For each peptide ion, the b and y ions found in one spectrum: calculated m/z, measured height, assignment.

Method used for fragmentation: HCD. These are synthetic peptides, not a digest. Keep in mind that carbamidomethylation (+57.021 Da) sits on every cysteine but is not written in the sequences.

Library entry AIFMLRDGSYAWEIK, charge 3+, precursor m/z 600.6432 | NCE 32
147.113 110 y1
185.128 180 b2
260.197 190 y2
332.197 40 b3
389.239 40 y3
575.319 70 y4
576.321 20 b5
612.804 20 y10^2
613.305 10 b11^2
646.356 60 y5
669.346 160 y11^2
734.866 240 y12^2
808.401 999 y13^2
864.943 20 y14^2
953.473 20 y8
991.503 20 b9
1068.500 10 y9

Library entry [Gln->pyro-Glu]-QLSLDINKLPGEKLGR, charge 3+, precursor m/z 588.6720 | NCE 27
175.119 10 y1
225.123 40 b2
232.140 40 y2
237.163 50 y4^2
301.685 10 y5^2
312.155 150 b3
330.195 10 y6^2
345.224 90 y3
378.722 999 y7^2
425.239 110 b4
435.264 100 y8^2
448.248 80 b8^2
473.319 80 y4
499.311 90 y9^2
504.790 10 b9^2
540.266 300 b5
556.333 400 y10^2
602.362 30 y5
612.875 390 y11^2
653.350 130 b6
659.383 120 y6
670.388 619 y12^2
726.930 70 y13^2
756.436 559 y7
767.393 30 b7
770.446 70 y14^2
869.520 40 y8
895.488 50 b8
1008.572 130 b9

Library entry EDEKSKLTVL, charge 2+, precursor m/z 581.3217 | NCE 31
132.102 559 y1
231.170 999 y2
245.077 490 b2
374.119 190 b3
394.766 190 y7^2
459.287 529 y8^2
466.240 100 b8^2
515.774 360 b9^2
516.800 300 y9^2
573.397 150 y5
589.246 140 b5
660.429 539 y6
717.341 240 b6
788.524 330 y7
830.425 460 b7
917.567 190 y8
931.473 549 b8
1030.542 120 b9

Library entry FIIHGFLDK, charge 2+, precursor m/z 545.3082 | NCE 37
147.113 450 y1
261.160 659 b2
262.140 549 y2
358.690 729 y6^2
374.244 20 b3
375.224 240 y3
415.232 170 y7^2
471.774 40 y8^2
511.303 70 b4
522.292 250 y4
568.324 290 b5
579.314 999 y5
715.393 120 b6
716.373 899 y6
828.477 20 b7
829.457 509 y7
942.541 50 y8
943.504 40 b8

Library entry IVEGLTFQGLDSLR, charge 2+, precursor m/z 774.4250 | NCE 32
175.119 120 y1
213.160 599 b2
288.203 40 y2
342.202 80 b3
375.235 380 y3
399.224 240 b4
468.251 20 y8^2
490.262 160 y4
512.308 30 b5
603.346 70 y5
613.356 30 b6
660.367 649 y6
788.426 400 y7
935.495 629 y8
1036.542 999 y9
1149.626 130 y10
1206.648 500 y11
1335.690 579 y12
1434.759 40 y13

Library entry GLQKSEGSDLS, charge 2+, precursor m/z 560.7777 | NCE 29
106.050 80 y1
171.113 150 b2
219.134 80 y2
299.171 50 b3
427.266 20 b4
451.714 60 b9^2
514.298 30 b5
643.341 70 b6
787.394 30 b8
822.384 60 y8
902.421 999 b9
950.443 50 y9
1015.505 30 b10

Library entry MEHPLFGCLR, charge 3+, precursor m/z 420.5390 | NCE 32
175.119 190 y1
224.620 40 y3^2
253.131 10 y4^2
261.090 20 b2
288.203 160 y2
326.665 30 y5^2
398.149 370 b3
431.734 60 y7^2
448.234 180 y3
495.202 60 b4
500.263 20 y8^2
505.255 999 y4
608.286 150 b5
652.324 769 y5
765.408 140 y6
862.460 559 y7

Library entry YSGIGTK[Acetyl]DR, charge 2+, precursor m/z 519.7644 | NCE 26
175.119 30 y1
251.103 220 b2
290.146 20 y2
308.124 170 b3
309.664 10 y5^2
366.206 20 y6^2
394.717 30 y7^2
421.208 50 b4
438.233 40 y8^2
460.251 60 y3
478.230 10 b5
561.299 110 y4
618.321 999 y5
731.405 100 y6
788.426 559 y7
875.458 270 y8

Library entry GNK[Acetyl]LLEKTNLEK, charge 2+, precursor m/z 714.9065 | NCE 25
147.113 559 y1
276.155 360 y2
342.177 999 b3
455.261 360 b4
503.282 120 y4
568.345 170 b5
604.330 190 y5
629.374 669 y10^2
641.854 170 b11^2
686.396 120 y11^2
697.388 629 b6
732.425 430 y6
861.468 639 y7
926.531 130 b8
974.552 879 y8
1087.636 579 y9
1153.658 330 b10
1282.700 490 b11

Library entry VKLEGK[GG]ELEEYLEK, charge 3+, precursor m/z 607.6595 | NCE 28
147.113 260 y1
228.171 569 b2
276.155 270 y2
341.255 170 b3
385.232 150 b6^2
389.239 240 y3
405.698 30 y6^2
449.753 270 b7^2
462.240 150 y7^2
470.297 250 b4
506.295 320 b8^2
526.761 10 y8^2
527.319 50 b5
552.303 360 y4
570.817 170 b9^2
635.338 90 b10^2
647.830 150 y9^2
676.341 420 y10^2
681.345 599 y5
716.870 80 b11^2
740.862 240 y11^2
769.457 100 b6
773.412 50 b12^2
797.404 999 y12^2
810.388 989 y6
837.933 50 b13^2
861.451 310 y13^2
898.499 200 b7
923.472 470 y7
1011.583 40 b8
1052.515 310 y8
1140.626 20 b9
1269.668 10 b10
1294.652 10 y9
1351.674 50 y10